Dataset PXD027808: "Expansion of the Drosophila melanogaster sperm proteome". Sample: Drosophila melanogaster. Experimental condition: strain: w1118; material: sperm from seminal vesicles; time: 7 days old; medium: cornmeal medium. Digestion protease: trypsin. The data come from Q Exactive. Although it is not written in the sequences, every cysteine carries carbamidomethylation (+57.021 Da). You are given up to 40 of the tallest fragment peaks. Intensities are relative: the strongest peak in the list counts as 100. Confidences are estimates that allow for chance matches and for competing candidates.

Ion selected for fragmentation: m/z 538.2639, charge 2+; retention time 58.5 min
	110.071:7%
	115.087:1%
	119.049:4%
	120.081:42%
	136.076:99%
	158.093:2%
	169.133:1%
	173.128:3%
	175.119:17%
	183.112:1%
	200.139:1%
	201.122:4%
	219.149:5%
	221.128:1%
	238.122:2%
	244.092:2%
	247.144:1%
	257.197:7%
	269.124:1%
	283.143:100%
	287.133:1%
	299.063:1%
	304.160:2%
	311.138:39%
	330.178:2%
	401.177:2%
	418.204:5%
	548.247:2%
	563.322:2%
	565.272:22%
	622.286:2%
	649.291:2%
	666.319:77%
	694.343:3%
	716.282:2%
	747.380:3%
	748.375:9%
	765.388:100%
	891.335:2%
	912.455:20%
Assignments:
175.119	y1 +R
304.160	y2 +E
418.204	y3 +N
565.272	y4 +F
283.143	y4(2+)
666.319	y5 +T
765.388	y6 +V
912.455	y7 +F
311.138	b2 +YF
158.093	y1-NH3
287.133	y2-NH3
401.177	y3-NH3
548.247	y4-NH3
649.291	y5-NH3
747.380	y6-H2O
173.128	internal-VT-CO
183.112	internal-VT-H2O
201.122	internal-VT
219.149	internal-FV-CO
244.092	internal-NE
247.144	internal-FV
120.081	imm F
136.076	imm Y
Top hit: YFVTFNER
Confidence: firm, 99%
Theoretical neutral mass: 1074.5134 Da; Mass error: -0.2 ppm; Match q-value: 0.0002; Protein match: GH13165p (Rsph4a, Q9W1D3); Protein's organism: Drosophila melanogaster; Observed mass: 1074.513 Da; Order not fixed by the main ion series: none